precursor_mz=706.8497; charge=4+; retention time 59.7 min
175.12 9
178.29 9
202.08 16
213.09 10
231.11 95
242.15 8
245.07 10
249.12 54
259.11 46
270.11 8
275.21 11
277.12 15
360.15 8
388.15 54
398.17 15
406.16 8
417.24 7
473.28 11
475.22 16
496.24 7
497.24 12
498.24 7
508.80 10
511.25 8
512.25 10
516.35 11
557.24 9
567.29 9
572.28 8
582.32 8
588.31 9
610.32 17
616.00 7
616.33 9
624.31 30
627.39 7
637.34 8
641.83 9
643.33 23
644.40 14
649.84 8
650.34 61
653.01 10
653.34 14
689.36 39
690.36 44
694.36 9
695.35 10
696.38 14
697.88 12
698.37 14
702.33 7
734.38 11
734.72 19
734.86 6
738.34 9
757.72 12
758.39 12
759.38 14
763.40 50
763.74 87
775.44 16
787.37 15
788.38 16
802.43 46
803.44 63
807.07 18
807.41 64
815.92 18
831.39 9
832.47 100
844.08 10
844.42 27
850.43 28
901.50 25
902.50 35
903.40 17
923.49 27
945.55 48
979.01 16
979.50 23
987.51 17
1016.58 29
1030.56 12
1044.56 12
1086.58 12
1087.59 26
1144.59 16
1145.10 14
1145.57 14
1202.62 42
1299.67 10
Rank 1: EFEMSNLQSKIEDEQALGMQLQKK
Chance of being right: 0.99
Mods: none | Molecular formula: C120H198N32O42S2 | Intensity explained: 45% | Backbone bonds with an ion: 17 of 23 | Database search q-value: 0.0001 | Order not shown by the fragments: E1-F2, S9-K10, E12-D13, E14-Q15, L21-Q22
Assignments: 275.21 is y2, 516.35 is y4, 644.40 is y5, 775.44 is y6, 832.47 is y7, 945.55 is y8, 473.28 is y8 2+, 1016.58 is y9, 508.80 is y9 2+, 637.34 is y11 2+, 759.38 is y13 2+, 815.92 is y14 2+, 923.49 is y16 2+, 616.00 is y16 3+, 987.51 is y17 2+, 696.38 is y18 3+, 734.38 is y19 3+, 1144.59 is y20 2+, 763.40 is y20 3+, 807.07 is y21 3+, 277.12 is b2, 406.16 is b3, 627.39 is y5-NH3, 807.41 is y14-NH3 2+, 979.01 is y17-NH3 2+, 259.11 is b2-H2O, 388.15 is b3-H2O, 249.12 is a2, 242.15 is int. ALG, 616.33 is y16 3+ iso1, 734.72 is y19 3+ iso1, 763.74 is y20 3+ iso1, 979.50 is y17-NH3 2+ iso1

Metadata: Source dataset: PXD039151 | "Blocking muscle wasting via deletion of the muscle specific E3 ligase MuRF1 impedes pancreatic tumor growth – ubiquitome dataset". Sample origin: Mus musculus. Recorded for this sample: material: tibialis anterior muscle (pooled); extract: diGly (K-ε-GG) ubiquitin remnant peptide enrichment. Peptides were produced with trypsin as the protease. Run on Orbitrap Fusion Lumos, fragmented with HCD.